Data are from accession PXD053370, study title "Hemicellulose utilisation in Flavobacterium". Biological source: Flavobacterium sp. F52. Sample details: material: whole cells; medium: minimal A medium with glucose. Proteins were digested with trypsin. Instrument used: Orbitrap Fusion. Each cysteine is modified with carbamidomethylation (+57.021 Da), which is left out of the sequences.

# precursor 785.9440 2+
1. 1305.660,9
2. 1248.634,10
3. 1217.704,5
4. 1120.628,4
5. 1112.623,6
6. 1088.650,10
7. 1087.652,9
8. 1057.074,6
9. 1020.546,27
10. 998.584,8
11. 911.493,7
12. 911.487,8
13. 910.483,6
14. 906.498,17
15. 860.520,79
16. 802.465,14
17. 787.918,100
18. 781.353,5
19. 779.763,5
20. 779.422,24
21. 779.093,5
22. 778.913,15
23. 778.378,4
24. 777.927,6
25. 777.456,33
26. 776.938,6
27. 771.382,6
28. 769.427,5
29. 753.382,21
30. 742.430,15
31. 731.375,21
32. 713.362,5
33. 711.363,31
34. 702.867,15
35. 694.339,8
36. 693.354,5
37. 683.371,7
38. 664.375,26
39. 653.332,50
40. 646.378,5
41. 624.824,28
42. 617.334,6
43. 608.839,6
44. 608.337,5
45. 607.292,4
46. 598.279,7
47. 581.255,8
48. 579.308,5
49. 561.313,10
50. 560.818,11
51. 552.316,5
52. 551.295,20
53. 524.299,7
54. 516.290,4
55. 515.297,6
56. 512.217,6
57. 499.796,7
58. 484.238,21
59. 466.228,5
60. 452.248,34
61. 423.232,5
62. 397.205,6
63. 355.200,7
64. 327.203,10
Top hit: SPGLENLPVIVFTGK (prob. 0.90)
Modified residues: none
Precursor error: -2.0 ppm
Share of listed intensity explained: 31%
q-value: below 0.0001
Neutral mass: 1569.873 Da
Assignments: 327.203 -> a4+, 355.200 -> b4+, 397.205 -> int PGLE, 452.248 -> y4+, 466.228 -> b5-H2O+, 484.238 -> b5+, 581.255 -> b6-NH3+, 598.279 -> b6+, 608.839 -> y11++, 683.371 -> a7+, 693.354 -> b7-H2O+, 694.339 -> b7-NH3+, 711.363 -> b7+, 742.430 -> y14++, 776.938 -> parent-H2O++, 860.520 -> y8+, 1087.652 -> y10+, 1088.650 -> y10+ M+1